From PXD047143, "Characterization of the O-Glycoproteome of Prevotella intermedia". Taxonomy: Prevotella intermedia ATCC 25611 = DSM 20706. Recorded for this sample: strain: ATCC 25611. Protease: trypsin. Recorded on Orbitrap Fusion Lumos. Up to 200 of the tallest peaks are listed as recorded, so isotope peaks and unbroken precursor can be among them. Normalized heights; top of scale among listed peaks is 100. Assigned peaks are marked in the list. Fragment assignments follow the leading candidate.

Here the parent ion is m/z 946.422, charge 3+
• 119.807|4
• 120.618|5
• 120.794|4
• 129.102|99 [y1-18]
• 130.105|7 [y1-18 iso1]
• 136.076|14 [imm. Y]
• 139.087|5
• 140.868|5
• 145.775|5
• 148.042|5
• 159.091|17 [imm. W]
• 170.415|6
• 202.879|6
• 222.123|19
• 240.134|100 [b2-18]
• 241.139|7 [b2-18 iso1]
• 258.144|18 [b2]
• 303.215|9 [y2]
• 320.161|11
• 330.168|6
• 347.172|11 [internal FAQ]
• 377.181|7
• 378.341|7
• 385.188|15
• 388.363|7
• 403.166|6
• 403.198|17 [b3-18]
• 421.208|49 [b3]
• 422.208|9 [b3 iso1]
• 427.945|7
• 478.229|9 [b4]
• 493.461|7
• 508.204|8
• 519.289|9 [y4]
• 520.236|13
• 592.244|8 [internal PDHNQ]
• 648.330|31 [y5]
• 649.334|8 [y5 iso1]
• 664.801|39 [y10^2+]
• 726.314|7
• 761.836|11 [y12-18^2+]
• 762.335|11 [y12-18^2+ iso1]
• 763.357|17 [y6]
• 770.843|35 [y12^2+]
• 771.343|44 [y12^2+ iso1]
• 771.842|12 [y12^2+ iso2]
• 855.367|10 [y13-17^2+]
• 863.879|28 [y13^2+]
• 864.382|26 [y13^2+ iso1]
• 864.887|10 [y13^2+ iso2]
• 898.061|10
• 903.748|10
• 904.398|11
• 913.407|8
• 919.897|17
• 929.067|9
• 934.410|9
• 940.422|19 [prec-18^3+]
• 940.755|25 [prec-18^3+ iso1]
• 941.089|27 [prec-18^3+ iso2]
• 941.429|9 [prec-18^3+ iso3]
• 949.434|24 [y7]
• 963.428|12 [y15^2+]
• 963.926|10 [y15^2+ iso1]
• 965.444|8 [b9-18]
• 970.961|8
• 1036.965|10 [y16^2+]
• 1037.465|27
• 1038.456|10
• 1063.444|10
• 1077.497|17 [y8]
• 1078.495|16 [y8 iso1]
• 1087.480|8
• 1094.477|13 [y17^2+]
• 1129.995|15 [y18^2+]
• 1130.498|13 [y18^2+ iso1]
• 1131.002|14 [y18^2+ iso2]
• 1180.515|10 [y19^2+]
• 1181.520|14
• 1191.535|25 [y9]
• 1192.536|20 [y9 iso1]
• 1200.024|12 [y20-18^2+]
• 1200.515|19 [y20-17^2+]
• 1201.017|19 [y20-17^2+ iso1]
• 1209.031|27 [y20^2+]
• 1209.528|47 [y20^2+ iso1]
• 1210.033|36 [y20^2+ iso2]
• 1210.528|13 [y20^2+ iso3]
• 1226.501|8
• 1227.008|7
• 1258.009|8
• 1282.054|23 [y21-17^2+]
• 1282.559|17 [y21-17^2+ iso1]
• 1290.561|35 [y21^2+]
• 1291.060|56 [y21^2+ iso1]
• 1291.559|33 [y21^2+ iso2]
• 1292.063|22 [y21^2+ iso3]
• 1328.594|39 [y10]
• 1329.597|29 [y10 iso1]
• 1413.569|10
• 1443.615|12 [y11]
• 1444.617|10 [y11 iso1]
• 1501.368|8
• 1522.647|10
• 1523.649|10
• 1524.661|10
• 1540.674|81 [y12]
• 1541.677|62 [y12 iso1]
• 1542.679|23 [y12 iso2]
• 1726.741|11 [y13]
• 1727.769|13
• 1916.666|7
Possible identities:
#1 EKYGTADFAQWPDHNQWDESERK	0.99
Mods: none
Calculated mass: 2836.2477 Da
Share of listed intensity explained: 80%
Precursor neutral mass: 2836.244 Da
Order taken from the database: E1-K2, A9-Q10, S20-E21, R22-K23